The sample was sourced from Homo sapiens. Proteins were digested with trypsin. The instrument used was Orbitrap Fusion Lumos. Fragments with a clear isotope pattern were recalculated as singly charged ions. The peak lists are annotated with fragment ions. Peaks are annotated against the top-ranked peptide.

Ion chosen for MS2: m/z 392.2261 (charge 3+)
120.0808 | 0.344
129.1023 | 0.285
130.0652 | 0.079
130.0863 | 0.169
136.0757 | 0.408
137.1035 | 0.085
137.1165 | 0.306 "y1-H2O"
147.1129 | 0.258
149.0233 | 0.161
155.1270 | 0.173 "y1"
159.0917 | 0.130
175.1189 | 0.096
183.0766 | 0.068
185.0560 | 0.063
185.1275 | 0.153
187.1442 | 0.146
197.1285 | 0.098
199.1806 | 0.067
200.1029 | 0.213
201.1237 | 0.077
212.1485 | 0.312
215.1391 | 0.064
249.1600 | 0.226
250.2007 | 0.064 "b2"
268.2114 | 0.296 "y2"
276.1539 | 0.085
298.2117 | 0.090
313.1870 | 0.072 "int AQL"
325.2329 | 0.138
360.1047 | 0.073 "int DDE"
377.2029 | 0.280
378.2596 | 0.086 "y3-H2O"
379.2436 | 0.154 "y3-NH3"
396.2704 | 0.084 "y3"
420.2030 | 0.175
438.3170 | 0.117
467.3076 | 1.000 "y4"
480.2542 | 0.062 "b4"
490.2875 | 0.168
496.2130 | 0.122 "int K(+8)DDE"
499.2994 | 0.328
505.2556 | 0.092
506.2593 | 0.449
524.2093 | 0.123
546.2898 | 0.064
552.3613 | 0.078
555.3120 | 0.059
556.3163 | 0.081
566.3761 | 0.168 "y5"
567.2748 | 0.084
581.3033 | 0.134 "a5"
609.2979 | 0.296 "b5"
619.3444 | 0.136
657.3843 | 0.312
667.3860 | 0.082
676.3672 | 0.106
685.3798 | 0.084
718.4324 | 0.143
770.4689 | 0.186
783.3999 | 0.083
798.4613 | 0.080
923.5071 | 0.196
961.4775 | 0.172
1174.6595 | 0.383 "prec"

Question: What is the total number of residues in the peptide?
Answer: Length: 10 residues.

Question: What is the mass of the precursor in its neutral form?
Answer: Take the m/z, subtract 1.00728, multiply what remains by 3, and you get 1173.656 Da.

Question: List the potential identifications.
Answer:
#1 LK(+8)DDEVAQLK(+8) (prob. 0.99)

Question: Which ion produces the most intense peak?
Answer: Identity of m/z 467.3076: y4 - the last 4 residues (AQLK), charge 1+.

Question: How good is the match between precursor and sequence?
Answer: The calculated m/z is 392.2265, so the error is -1.0 ppm.